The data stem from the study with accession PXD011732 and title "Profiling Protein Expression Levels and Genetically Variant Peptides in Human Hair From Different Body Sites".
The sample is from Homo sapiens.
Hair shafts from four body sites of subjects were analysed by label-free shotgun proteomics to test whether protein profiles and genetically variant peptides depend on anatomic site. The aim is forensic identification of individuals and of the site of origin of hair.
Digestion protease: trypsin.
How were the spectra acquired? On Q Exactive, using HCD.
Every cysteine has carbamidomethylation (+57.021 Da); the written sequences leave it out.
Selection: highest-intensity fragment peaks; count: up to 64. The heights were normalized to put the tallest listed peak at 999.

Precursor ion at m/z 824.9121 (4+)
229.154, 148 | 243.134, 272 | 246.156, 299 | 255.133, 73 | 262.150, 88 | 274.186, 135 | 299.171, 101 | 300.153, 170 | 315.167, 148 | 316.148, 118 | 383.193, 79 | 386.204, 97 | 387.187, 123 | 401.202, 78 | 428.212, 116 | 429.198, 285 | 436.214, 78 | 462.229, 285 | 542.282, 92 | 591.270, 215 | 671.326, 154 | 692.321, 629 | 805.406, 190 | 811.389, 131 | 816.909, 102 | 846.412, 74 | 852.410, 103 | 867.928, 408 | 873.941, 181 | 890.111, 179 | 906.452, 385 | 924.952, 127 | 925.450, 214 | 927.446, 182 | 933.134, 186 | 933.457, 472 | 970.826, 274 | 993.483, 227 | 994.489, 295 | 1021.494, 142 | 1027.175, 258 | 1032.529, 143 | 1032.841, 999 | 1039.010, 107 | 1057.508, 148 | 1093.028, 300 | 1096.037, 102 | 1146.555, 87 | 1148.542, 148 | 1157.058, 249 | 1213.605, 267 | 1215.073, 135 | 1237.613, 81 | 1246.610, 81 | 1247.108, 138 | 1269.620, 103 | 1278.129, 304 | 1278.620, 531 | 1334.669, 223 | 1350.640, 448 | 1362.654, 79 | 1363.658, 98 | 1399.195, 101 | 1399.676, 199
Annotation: 246.156 (y2 +AR), 462.229 (y4 +SE), 591.270 (y5 +E), 692.321 (y6 +T), 805.406 (y7 +L), 906.452 (y8 +T), 1021.494 (y9 +N(deam)), 1350.640 (y12 +SLE), 811.389 (y14^2 +RD), 867.928 (y15^2 +L), 924.952 (y16^2 +N), 993.483 (y17^2 +H), 1057.508 (y18^2 +Q), 1093.028 (y19^2 +A), 1157.058 (y20^2 +Q), 1213.605 (y21^2 +L), 1278.129 (y22^2 +E), 852.410 (y22^3), 1334.669 (y23^2 +I), 890.111 (y23^3), 1399.195 (y24^2 +E), 933.134 (y24^3), 970.826 (y25^3 +L), 994.489 (y26^3 +A), 1032.841 (y27^3 +N(deam)), 316.148 (b3 +TVN(deam)), 387.187 (b4 +A), 1246.610 (b22^2), 1148.542 (y20-NH3^2), 1269.620 (y22-NH3^2), 1237.613 (b22-H2O^2), 243.134 (LE internal), 300.153 (N(deam)AL internal), 429.198 (N(deam)ALE internal), 925.450 (y16^2+i), 1247.108 (b22^2+i), 1278.620 (y22^2+i)
Best candidate: TVN(deam)ALEIELQAQHNLRDSLEN(deam)TLTESEAR (moderate)